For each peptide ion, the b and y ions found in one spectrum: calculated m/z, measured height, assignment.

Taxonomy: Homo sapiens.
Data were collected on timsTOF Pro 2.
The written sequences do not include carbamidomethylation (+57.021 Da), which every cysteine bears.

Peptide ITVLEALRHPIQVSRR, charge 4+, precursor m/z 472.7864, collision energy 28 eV
[428.262]=100 y7^2, [496.791]=8 y8^2, [517.311]=63 b9^2, [517.320]=15 y4, [574.842]=33 y9^2,
[631.384]=26 y10^2, [645.379]=13 y5, [666.902]=31 y11^2, [731.423]=15 y12^2, [758.463]=48 y6,
[779.459]=15 b14^2, [787.966]=28 y13^2, [837.500]=23 y14^2, [855.516]=35 y7, [992.575]=7 y8,
[1461.840]=8 y12

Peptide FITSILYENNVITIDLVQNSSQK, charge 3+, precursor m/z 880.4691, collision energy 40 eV
[261.160]=43 b2, [362.207]=41 b3, [449.235]=24 y4, [449.239]=9 b4, [562.324]=47 b5,
[1039.542]=100 y18^2, [1096.084]=41 y19^2, [1139.600]=51 y20^2, [1190.124]=70 y21^2, [1195.599]=7 b10,
[1246.666]=15 y22^2

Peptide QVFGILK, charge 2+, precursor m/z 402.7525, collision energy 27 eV
[260.197]=83 y2, [373.281]=89 y3, [430.302]=100 y4, [432.224]=30 b4, [577.371]=62 y5,
[676.439]=39 y6

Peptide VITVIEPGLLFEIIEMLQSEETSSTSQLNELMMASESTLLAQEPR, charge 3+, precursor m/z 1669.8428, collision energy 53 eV
[272.172]=100 y2, [401.214]=56 y3, [526.360]=24 b5, [529.273]=88 y4, [600.310]=66 y5,
[713.394]=96 y6, [1035.645]=20 b10, [1218.591]=22 y22^2, [1549.219]=20 y28^2

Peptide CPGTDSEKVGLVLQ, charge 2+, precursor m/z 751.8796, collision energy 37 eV
[260.160]=73 y2, [315.112]=90 b3, [359.229]=47 y3, [416.160]=94 b4, [531.187]=20 b5,
[747.261]=75 b7, [972.572]=27 y9, [974.425]=20 b9, [1087.599]=100 y10, [1144.530]=78 b11,
[1243.599]=20 b12

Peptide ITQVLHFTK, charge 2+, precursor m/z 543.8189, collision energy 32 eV
[395.229]=35 y3, [442.266]=25 b4, [532.288]=57 y4, [645.372]=100 y5, [744.440]=42 y6,
[872.499]=77 y7, [973.547]=24 y8

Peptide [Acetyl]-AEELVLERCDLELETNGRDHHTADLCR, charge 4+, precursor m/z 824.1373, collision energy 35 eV
[243.098]=74 b2, [372.140]=36 b3, [436.706]=88 y7^2, [448.234]=36 y3, [485.224]=43 b4,
[505.235]=100 y8^2, [562.749]=57 y9^2, [563.261]=40 y4, [584.293]=26 b5, [629.293]=10 b10^2,
[634.298]=44 y5, [640.799]=48 y10^2, [669.310]=51 y11^2, [685.835]=31 b11^2, [697.377]=26 b6,
[726.331]=57 y12^2, [735.345]=60 y6, [750.356]=14 b12^2, [776.855]=94 y13^2, [826.419]=43 b7,
[841.377]=51 y14^2, [872.404]=26 y7, [897.919]=35 y15^2, [962.440]=48 y16^2, [982.520]=29 b8,
[1007.475]=24 b17^2, [1009.463]=30 y8, [1018.982]=29 y17^2, [1142.551]=31 b9, [1143.039]=44 b19^2,
[1211.569]=57 b20^2, [1234.561]=38 y20^2, [1257.578]=97 b10, [1370.662]=32 b11, [1499.705]=40 b12

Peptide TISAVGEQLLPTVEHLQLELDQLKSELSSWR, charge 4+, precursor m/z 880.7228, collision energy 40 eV
[302.171]=33 b3, [361.198]=18 y2, [373.208]=20 b4, [472.277]=12 b5, [535.262]=22 y4,
[553.304]=32 y9^2, [617.333]=11 y10^2, [648.346]=20 y5, [658.341]=14 b7, [674.846]=30 y11^2,
[731.388]=41 y12^2, [786.399]=28 b8, [864.421]=7 y7, [899.483]=24 b9, [916.481]=22 y15^2,
[992.516]=22 y8, [1041.553]=5 y17^2, [1105.600]=25 y9, [1106.074]=15 y18^2, [1155.608]=12 y19^2,
[1206.132]=13 y20^2, [1233.659]=23 y10, [1254.658]=100 y21^2, [1311.200]=7 y22^2, [1367.742]=5 y23^2,
[1372.247]=11 b25^2, [1590.812]=17 y13

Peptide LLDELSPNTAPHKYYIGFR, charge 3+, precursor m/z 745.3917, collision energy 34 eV
[342.202]=37 b3, [471.245]=74 b4, [492.293]=46 y4, [542.290]=24 y8^2, [584.329]=48 b5,
[590.817]=68 y9^2, [655.356]=28 y5, [671.361]=30 b6, [676.859]=13 y11^2, [733.881]=34 y12^2,
[782.407]=76 y13^2, [818.420]=30 y6, [825.923]=100 y14^2, [871.941]=12 b15^2, [882.457]=33 b8,
[882.465]=12 y15^2, [928.483]=12 b16^2, [946.986]=33 y16^2, [1004.500]=39 y17^2, [1061.042]=13 y18^2,
[1083.573]=54 y8, [1180.626]=13 y9, [1352.711]=56 y11